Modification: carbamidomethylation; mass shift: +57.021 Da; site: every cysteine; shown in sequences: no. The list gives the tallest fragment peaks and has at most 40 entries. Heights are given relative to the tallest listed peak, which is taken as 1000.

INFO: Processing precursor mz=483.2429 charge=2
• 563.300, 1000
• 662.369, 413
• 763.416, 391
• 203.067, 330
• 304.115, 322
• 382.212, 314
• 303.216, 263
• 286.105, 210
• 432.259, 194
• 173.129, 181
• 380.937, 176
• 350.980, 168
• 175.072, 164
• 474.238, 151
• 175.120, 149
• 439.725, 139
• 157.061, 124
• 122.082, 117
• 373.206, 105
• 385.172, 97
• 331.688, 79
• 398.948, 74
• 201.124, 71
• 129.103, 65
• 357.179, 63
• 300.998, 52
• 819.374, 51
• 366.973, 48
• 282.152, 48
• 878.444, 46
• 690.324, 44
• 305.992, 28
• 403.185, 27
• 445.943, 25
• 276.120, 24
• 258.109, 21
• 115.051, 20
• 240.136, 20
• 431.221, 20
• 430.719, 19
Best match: SDTVMEKR
Chance of being right: 99%
Formula: C38H68N12O15S | Monoisotopic mass: 964.4648 Da | Mass error: +6.7 ppm | Share of listed intensity explained: 81% | Bonds covered: 7 of 7 | Source protein: Abasic site processing protein HMCES (HMCES, Q96FZ2) | Residues: 99-106 | Protein's organism: Homo sapiens | Observed mass: 964.471 Da
What each peak is:
  175.120 y1
  303.216 y2
  432.259 y3
  563.300 y4
  282.152 y4^2+
  662.369 y5
  331.688 y5^2+
  763.416 y6
  382.212 y6^2+
  878.444 y7
  439.725 y7^2+
  203.067 b2
  304.115 b3
  403.185 b4
  373.206 y6-18^2+
  430.719 y7-18^2+
  286.105 b3-18
  385.172 b4-18
  175.072 a2
  276.120 a3
  474.238 prec-18^2+
  173.129 internal TV-28
  201.124 internal TV
  431.221 y7-18^2+ isotope

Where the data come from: The sample analysed here came from Homo sapiens. The protease here was trypsin. The experiment used HCD for fragmentation.